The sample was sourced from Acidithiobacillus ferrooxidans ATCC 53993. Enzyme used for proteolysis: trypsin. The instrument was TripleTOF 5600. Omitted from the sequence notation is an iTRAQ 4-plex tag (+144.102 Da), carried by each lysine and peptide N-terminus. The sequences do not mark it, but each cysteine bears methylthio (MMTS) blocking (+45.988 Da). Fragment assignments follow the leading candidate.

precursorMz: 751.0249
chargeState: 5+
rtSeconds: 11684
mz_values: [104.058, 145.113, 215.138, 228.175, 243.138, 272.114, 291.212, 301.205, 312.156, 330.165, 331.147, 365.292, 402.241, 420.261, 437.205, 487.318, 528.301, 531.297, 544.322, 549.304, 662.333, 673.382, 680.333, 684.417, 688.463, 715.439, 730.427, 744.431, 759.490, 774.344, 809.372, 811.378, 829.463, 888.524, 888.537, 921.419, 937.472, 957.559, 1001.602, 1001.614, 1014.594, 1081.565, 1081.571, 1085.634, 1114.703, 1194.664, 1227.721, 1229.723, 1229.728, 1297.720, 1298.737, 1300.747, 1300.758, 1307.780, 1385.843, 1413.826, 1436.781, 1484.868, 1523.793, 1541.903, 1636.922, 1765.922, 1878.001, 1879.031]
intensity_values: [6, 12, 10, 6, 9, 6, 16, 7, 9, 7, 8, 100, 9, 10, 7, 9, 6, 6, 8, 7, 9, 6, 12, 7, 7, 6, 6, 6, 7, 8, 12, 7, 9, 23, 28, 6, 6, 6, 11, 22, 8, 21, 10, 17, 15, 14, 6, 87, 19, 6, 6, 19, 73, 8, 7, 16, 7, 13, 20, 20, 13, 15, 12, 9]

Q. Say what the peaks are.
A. {"291.212": "y1", "420.261": "y2", "549.304": "y3", "680.333": "y4", "809.372": "y5", "1081.571": "y6", "1194.664": "y7", "1436.781": "y9", "1523.793": "y10", "1636.922": "y11", "1765.922": "y12", "1879.031": "y13", "688.463": "b4", "759.490": "b5", "888.537": "b6", "1001.614": "b7", "1114.703": "b8", "1229.728": "b9", "1300.758": "b10", "1413.826": "b11", "1484.868": "b12", "1541.903": "b13", "402.241": "y2-H2O", "531.297": "y3-H2O", "662.333": "y4-H2O", "1385.843": "a11", "330.165": "internal-ELS"}

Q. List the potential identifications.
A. ALSKAEILDAIAGMTVLELSELIKEMEEK
Confidence: very strong, 99%
Other candidates: none in contention

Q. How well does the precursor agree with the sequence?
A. Error -0.4 ppm vs. calculated m/z 751.0252.

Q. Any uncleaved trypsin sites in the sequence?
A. Missed after K4 and K24; count 2.

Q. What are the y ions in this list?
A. y1, y2, y3, y4, y5, y6, y7, y9, y10, y11, y12 and y13.